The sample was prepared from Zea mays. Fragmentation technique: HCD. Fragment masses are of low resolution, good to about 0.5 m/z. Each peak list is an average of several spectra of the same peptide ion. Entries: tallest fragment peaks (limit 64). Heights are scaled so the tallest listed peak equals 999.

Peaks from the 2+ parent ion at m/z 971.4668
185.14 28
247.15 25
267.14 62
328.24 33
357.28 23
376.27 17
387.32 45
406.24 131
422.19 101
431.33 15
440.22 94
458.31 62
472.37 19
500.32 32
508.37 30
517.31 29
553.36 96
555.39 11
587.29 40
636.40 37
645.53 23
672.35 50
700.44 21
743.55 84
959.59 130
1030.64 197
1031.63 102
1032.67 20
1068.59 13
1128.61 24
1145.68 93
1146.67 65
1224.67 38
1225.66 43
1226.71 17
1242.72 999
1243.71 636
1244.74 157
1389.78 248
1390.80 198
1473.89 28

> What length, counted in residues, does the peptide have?
The peptide has 16 residues.

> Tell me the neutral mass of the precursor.
It comes to 1940.919 Da, via (m/z − 1.00728) × 2.

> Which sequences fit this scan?
IEYM[Oxidation]FPDASEVQELVR
Assignment confidence: confident
Alternative assignments: n/a

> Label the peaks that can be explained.
y3	387.32
b3	406.24
b4	553.36
a5	672.35
b5	700.44
y6	743.55
y8	959.59
y9	1030.64
y9 isotope	1031.63
y10-17	1128.61
y10	1145.68
y10 isotope	1146.67
y11-18	1224.67
y11-17	1225.66
y11-17 isotope	1226.71
y11	1242.72
y11 isotope	1243.71
y12	1389.78
y12 isotope	1390.80

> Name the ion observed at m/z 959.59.
m/z 959.59 corresponds to y8, i.e. the last 8 residues (SEVQELVR), charge 1+.

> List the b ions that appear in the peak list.
b3, b4 and b5.

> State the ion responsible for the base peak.
m/z 1242.72 is identified as y11, representing the last 11 residues (PDASEVQELVR), charge 1+.

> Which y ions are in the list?
y3, y6, y8, y9, y10, y11 and y12.